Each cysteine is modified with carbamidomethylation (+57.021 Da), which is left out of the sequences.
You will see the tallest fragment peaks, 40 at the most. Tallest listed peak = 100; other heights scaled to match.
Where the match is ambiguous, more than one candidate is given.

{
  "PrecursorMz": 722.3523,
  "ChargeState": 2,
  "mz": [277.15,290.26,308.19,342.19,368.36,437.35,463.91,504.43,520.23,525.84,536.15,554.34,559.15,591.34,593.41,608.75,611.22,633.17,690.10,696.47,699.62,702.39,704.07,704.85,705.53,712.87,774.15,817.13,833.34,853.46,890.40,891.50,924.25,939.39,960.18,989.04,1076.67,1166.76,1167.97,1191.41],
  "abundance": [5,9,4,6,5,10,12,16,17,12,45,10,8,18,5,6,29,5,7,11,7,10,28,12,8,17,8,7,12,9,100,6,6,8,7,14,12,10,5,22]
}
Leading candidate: (+26.02)-ILDSVGIEADDDR 0.85; alternatively none of these 0.15
Modifications: an acetaldehyde adduct on the N-terminus | Monoisotopic mass: 1442.6889 Da | Precursor error: +0.8 ppm | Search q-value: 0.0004 | Protein match: Large ribosomal subunit protein P2 (RPLP2, P05387) | Protein's organism: Homo sapiens | Observed mass: 1442.690 Da | Order not shown by the fragments: I1-L2, S4-V5, I7-E8, D12-R13
Identified fragments: 890.40 is y8; 536.15 is b5-18; 611.22 is b6; 1191.41 is y11; 591.34 is y5; 520.23 is y4; 833.34 is y7; 1076.67 is y10; 696.47 is a7; 437.35 is b4-18; 554.34 is b5; 702.39 is y6-18; 290.26 is y2; 853.46 is b8; 891.50 is y8 isotope; 593.41 is b6-18; 368.36 is b3

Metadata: The sample was taken from Homo sapiens. Sample details: strain: MCF-7; material: cells; extract: immunoprecipitate, in-gel trypsin digest. Cleaved with trypsin. Fragment m/z values are accurate only to about 0.5.